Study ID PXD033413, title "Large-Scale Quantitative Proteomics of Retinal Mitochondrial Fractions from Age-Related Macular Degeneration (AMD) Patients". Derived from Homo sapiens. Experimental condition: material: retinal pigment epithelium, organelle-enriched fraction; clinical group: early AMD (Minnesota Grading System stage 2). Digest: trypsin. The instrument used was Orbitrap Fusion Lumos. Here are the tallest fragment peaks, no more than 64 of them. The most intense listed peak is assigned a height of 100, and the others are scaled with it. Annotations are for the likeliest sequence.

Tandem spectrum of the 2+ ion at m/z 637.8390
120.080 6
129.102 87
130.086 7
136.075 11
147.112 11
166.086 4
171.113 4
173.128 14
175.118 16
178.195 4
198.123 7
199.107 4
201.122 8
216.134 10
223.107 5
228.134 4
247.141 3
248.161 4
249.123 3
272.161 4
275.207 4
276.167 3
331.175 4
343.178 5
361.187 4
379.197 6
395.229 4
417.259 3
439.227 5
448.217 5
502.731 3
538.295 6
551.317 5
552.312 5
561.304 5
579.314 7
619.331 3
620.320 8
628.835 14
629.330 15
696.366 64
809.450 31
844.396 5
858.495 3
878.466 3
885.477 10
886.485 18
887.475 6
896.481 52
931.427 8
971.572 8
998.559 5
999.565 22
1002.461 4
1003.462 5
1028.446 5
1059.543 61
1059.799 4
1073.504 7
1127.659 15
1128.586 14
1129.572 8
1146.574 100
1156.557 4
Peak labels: imm(Y) 136.075; internal LG 171.113; y1 175.118; b2-H2O 198.123; b2-NH3 199.107; b2 216.134; y2 276.167; b3-H2O 361.187; b3 379.197; y3 439.227; b4-H2O 448.217; a5 551.317; y4 552.312; b5-H2O 561.304; b5 579.314; precursor-H2O^2 628.835; precursor-NH3^2 629.330; y6 696.366; y7 809.450; y8-H2O 878.466; y8 896.481; y9 1059.543; y10 1146.574
Suggested sequence: KSYSLGSIYTR [0.99]
Modified residues: none | Formula: C57H91N15O18 | Calculated monoisotopic mass: 1273.6667 Da | Share of listed intensity explained: 55% | Bond coverage: 9 of 10 | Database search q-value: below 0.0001 | Source protein: Three-prime repair exonuclease 1 (TREX1, Q9NSU2) | Protein positions: 175-185 | Taxon: Homo sapiens | Order not shown by the fragments: G6-S7
Probably co-isolated: SLAASSSFYGQR (2+), giving b2 201.122; b3 272.161; y7 844.396; y8 931.427; y9 1002.461; y10 1073.504